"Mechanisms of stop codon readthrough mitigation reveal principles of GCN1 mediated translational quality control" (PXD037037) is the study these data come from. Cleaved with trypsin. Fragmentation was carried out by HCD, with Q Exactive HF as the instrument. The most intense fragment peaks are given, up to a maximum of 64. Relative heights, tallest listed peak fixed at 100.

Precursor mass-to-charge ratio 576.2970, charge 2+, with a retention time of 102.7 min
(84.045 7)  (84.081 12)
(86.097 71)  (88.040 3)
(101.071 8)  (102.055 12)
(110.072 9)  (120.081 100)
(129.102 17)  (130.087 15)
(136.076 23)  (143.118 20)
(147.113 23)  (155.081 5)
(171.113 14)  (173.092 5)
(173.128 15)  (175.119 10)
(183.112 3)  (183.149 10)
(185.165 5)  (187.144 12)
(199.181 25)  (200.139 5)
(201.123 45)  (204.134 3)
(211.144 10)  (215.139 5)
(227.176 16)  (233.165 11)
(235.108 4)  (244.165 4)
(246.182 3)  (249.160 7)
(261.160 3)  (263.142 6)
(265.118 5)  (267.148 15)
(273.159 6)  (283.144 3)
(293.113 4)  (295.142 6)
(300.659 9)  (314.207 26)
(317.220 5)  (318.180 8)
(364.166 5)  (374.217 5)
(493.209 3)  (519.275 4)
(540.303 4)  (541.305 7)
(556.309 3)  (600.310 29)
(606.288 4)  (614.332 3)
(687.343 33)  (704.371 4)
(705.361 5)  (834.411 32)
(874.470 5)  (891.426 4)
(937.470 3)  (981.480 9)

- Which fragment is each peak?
  147.113 → y1+ +K
204.134 → y2+ +G
364.166 → y3+ +C(+57.02)
493.209 → y4+ +E
606.288 → y5+ +L
705.361 → y6+ +V
891.426 → y8+ +DA
261.160 → b2+ +LF
129.102 → y1-H2O+
130.087 → y1-NH3+
233.165 → a2+
84.045 → imm(E-H2O)
84.081 → imm(K-NH3)
86.097 → imm(L/I)
88.040 → imm(D)
102.055 → imm(E)
120.081 → imm(F)

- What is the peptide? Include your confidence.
  * LFDAVLEC(+57.02)GK - highly likely

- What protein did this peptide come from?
  Calcium uptake protein 1 homolog, mitochondrial (micu-1, Q95PZ2, Caenorhabditis elegans), residues 514 to 523.

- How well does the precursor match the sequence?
  With a calculated m/z of 576.2919, the error comes to +8.9 ppm.

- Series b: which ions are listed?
  b2.